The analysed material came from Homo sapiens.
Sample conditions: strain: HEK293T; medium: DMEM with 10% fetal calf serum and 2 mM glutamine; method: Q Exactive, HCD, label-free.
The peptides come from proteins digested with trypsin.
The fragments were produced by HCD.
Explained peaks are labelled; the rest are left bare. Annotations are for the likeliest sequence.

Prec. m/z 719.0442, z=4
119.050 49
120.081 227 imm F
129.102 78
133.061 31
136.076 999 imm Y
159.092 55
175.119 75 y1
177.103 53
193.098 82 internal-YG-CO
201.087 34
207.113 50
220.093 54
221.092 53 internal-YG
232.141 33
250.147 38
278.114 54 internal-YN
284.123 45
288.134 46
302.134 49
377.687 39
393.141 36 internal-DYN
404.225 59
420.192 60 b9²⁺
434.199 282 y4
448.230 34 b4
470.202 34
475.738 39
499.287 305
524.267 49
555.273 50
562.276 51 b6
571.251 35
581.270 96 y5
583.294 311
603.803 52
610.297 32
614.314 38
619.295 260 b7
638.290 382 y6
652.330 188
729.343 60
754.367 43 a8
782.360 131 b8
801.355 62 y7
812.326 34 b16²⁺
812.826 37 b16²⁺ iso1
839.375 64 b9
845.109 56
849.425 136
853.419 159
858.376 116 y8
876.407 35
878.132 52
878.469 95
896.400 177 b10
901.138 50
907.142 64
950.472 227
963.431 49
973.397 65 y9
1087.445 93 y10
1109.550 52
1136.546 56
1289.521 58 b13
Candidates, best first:
- RGAYGGGYGGYDDYNGYNDGYGFGSDR 0.99
Molecular formula: C125H161N35O45
Precursor error: +3.2 ppm
Explained intensity: 55%